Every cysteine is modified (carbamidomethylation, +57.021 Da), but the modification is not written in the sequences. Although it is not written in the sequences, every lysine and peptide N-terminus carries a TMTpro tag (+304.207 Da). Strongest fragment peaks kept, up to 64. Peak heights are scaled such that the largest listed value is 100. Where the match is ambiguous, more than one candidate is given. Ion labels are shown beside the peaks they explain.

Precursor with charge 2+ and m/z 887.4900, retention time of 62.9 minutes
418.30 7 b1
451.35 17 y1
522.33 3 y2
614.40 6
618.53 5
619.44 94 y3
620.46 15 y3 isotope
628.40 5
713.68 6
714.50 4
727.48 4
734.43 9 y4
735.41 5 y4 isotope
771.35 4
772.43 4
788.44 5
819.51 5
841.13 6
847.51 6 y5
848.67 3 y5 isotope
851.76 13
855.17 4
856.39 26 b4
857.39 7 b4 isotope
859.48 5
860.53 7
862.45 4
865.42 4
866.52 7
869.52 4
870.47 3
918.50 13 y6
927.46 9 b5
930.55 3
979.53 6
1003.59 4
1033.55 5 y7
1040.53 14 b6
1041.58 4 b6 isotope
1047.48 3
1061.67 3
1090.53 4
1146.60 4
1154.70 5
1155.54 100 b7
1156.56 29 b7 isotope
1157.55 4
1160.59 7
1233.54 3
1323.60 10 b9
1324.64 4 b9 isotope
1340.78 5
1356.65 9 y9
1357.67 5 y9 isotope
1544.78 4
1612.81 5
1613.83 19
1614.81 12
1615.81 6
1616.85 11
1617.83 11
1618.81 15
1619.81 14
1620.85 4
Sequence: ICYDALDPAK
Conf.: almost certain, 99%
Lower-ranked matches: -
Mods: only the fixed ones
Formula: C67[13C]14H130N14[15N]4O23S
Precursor mass error: +1.5 ppm
Matched intensity: 60%
Species: Homo sapiens
Precursor neutral mass: 1772.965 Da
Order taken from the database: C2-Y3

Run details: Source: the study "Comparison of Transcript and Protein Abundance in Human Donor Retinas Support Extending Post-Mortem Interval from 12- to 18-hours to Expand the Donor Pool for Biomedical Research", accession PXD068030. Organism of origin: Homo sapiens. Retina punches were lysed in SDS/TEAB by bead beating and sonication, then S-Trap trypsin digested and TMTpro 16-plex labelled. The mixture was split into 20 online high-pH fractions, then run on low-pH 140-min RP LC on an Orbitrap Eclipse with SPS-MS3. Experimental condition: material: retina (macular punch inferior to fovea); mixed in multiplex: post-mortem interval 12 h and 18 h, 7 donors; fraction: high pH fraction 26% acetonitrile. The protein sample was treated with trypsin for digestion. The instrument was Orbitrap Eclipse, and the fragmentation method was CID. The fragment scans are low resolution (about ±0.5 m/z).